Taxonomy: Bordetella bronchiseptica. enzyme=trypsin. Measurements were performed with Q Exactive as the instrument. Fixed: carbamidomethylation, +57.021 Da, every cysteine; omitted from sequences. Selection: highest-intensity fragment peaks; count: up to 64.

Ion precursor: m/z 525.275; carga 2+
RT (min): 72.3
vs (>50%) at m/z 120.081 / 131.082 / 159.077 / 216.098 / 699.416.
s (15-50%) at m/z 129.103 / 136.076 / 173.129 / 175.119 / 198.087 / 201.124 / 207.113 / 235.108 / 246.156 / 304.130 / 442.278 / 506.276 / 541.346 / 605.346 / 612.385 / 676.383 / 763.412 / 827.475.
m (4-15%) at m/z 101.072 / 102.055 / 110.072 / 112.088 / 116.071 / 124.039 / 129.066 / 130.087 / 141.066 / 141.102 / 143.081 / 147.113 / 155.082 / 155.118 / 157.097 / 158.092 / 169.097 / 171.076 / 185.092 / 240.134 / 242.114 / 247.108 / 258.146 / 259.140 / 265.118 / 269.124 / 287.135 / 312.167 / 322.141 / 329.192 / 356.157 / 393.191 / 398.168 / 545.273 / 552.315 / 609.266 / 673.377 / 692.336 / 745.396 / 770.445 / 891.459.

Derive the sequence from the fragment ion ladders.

Precursor m/z 525.275, charge 2+, neutral mass 1048.535 Da.

Here is the y series, read from the C-terminus and starting from water plus a proton (19.018):
y1 175.119: +156.101 = R
y2 246.156: +71.037 = A
y3 393.191: +147.035 = M(+15.99)
y4 506.276: +113.085 = L/I
y5 605.346: +99.070 = V
y6 676.383: +71.037 = A
y7 763.412: +87.029 = S
Last y ion to MH+: 286.13 = a gap, not read here

The b series goes from the N-terminus, and its starting value is a proton (1.007):
b2 159.077: +158.070 = a gap that fits A + S, or G + T (order open)
b3 216.098: +57.021 = G
b4 287.135: +71.037 = A

Reading, N- to C-terminus: [158.070 Da]GASAVLM[+15.9949]AR (unresolved stretches are given as masses). Any L could be I.

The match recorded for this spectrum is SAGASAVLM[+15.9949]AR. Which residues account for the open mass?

158.070: SA, 158.069 by calculation
Its calculated mass is 1048.534 Da, and the precursor gives 1048.535.

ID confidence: confident, 99%
Fragment ions:
mz,ion
101.072,internal AG-CO
112.088,imm R-NH3
129.066,internal AG
131.082,a2
141.066,b2-H2O
158.092,y1-NH3
159.077,b2
175.119,y1
198.087,b3-H2O
216.098,b3
240.134,internal SAV-H2O
246.156,y2
258.146,internal SAV
259.140,a4
269.124,b4-H2O
287.135,b4
329.192,y3-CH4SO
356.157,b5-H2O
393.191,y3
442.278,y4-CH4SO
506.276,y4
541.346,y5-CH4SO
605.346,y5
612.385,y6-CH4SO
676.383,y6
699.416,y7-CH4SO
745.396,y7-H2O
763.412,y7
827.475,y9-CH4SO